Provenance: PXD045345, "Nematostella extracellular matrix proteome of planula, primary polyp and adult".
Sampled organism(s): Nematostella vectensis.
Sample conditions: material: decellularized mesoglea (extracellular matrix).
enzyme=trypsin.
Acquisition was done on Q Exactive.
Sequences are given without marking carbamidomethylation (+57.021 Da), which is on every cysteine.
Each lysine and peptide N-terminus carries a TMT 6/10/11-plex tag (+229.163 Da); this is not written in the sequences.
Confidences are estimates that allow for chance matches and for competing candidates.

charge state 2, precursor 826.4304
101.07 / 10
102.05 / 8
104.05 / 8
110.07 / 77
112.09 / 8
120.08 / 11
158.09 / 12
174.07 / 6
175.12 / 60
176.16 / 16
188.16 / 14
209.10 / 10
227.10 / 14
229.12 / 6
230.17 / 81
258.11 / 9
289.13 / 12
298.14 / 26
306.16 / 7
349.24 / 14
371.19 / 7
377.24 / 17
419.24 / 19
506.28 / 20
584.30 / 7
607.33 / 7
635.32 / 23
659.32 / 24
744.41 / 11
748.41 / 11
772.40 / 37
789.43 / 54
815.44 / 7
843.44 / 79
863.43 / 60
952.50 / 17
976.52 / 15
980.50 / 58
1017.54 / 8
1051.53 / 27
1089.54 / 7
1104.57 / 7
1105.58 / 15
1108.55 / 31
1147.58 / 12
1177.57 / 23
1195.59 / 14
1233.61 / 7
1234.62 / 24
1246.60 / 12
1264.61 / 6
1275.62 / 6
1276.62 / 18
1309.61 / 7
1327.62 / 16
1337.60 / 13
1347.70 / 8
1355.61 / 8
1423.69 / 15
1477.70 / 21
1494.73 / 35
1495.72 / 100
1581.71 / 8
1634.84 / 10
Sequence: FEEIDIQELMR (99%)
Mods: only the fixed ones
Formula: C70[13C]4H119N16[15N]O23S
Calculated monoisotopic mass: 1650.8490 Da
Share of listed intensity explained: 41%
Backbone bonds with an ion: 10 of 10
From protein: TraB domain-containing protein (NEMVEDRAFT_v1g51463, A7S3E9)
Species: Nematostella vectensis
Measured neutral mass: 1650.846 Da
Order not fixed by the main ion series: none
Peaks accounted for: 230.17 cleaved tag | 863.43 b5 | 175.12 y1 | 789.43 y6 | 772.40 y6-NH3 | 659.32 y5-NH3 | 635.32 b3 | 506.28 b2 | 419.24 y3 | 377.24 b1 | 976.52 b6 | 349.24 a1 | 289.13 y2-NH3 | 158.09 y1-NH3 | 120.08 imm F | 748.41 b4 | 101.07 imm Q | 102.05 imm E | 104.05 imm M | 1017.54 y8 | 112.09 imm R-NH3 | 1233.61 b8 | 1104.57 b7 | 371.19 internal IQE | 607.33 a3 | 306.16 y2 | 1275.62 y10